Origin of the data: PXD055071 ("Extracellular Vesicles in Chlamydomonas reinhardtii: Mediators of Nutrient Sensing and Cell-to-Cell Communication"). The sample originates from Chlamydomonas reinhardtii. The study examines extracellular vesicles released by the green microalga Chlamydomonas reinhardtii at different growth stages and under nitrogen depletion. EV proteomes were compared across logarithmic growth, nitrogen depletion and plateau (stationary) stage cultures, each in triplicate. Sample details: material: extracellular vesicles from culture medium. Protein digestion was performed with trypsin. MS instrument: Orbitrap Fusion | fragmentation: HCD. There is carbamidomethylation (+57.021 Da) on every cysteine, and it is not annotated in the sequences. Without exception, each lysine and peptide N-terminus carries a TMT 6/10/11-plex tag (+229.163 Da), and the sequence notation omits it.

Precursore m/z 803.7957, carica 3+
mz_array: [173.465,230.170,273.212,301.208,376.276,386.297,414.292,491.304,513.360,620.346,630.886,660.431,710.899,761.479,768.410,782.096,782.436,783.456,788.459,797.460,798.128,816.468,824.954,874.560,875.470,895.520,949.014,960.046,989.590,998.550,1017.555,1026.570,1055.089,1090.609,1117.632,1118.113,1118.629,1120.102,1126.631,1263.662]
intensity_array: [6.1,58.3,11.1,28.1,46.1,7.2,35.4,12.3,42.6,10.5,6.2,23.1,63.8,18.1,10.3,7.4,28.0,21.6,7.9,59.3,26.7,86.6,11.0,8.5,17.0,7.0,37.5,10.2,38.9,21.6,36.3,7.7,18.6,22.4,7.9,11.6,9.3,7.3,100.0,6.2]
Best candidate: ALVFTIDCSKPVEDK (99%)
Chemical formula: C100[13C]12H184N21[15N]3O31S
Matched intensity: 76%
Bond coverage: 12 of 14
Protein: Large ribosomal subunit protein eL22 (CHLRE_07g357850v5, A8JI94)
Residues: 18-32
Stretches of unproven order: S9-K10, P11-V12
Identified fragments: y1 (376.276); y2 (491.304); y3 (620.346); y5 (816.468); y7 2+ (630.886); y8 2+ (710.899); y9 2+ (768.410); y10 2+ (824.954); y11 2+ (875.470); y12 2+ (949.014); y13 2+ (998.550); y14 2+ (1055.089); b1 (301.208); b2 (414.292); b3 (513.360); b4 (660.431); b5 (761.479); b6 (874.560); b7 (989.590); b10 2+ (797.460); b12 2+ (895.520); b13 2+ (960.046); b14 2+ (1017.555); b10-H2O 2+ (788.459); a1 (273.212); a2 (386.297); prec-NH3 3+ (798.128); whole tag (230.170)